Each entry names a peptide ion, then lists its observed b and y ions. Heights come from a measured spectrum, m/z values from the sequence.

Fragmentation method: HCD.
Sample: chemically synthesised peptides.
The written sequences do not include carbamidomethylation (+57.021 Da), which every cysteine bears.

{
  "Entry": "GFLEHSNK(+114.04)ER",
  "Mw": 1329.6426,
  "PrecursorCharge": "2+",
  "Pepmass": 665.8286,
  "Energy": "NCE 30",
  "ions": [[175.1190, 14, "y1"], [205.0972, 31, "b2"], [304.1616, 8, "y2"], [318.1812, 32, "b3"], [442.7203, 81, "y6^2"], [447.2238, 4, "b4"], [507.2416, 27, "y7^2"], [546.2994, 6, "y3"], [563.7836, 47, "y8^2"], [584.2827, 23, "b5"], [637.3178, 27, "y9^2"], [660.3423, 28, "y4"], [671.3148, 7, "b6"], [747.3744, 100, "y5"], [884.4333, 96, "y6"], [1013.4759, 62, "y7"], [1027.4956, 4, "b8"], [1126.5599, 13, "y8"], [1156.5382, 11, "b9"]]
}

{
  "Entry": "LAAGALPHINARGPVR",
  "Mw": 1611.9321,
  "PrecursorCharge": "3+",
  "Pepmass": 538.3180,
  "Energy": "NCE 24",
  "ions": [[185.1284, 28, "b2"], [256.1656, 6, "b3"], [313.1870, 4, "b4"], [384.2242, 8, "b5"], [385.2250, 2, "y7^2"], [497.3082, 7, "b6"], [510.2965, 2, "y9^2"], [558.8229, 71, "y10^2"], [615.3649, 21, "y11^2"], [650.8835, 11, "y12^2"], [679.3942, 39, "y13^2"], [714.9128, 100, "y14^2"], [750.4313, 22, "y15^2"]]
}

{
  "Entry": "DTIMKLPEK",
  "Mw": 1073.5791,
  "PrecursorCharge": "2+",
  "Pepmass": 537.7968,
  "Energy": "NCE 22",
  "ions": [[147.1128, 39, "y1"], [217.0819, 31, "b2"], [330.1660, 28, "b3"], [373.2082, 37, "y3"], [429.7595, 68, "y7^2"], [461.2065, 21, "b4"], [480.2834, 51, "y8^2"], [486.2922, 29, "y4"], [589.3014, 5, "b5"], [614.3872, 39, "y5"], [702.3855, 29, "b6"], [745.4277, 100, "y6"], [858.5117, 41, "y7"], [928.4808, 36, "b8"]]
}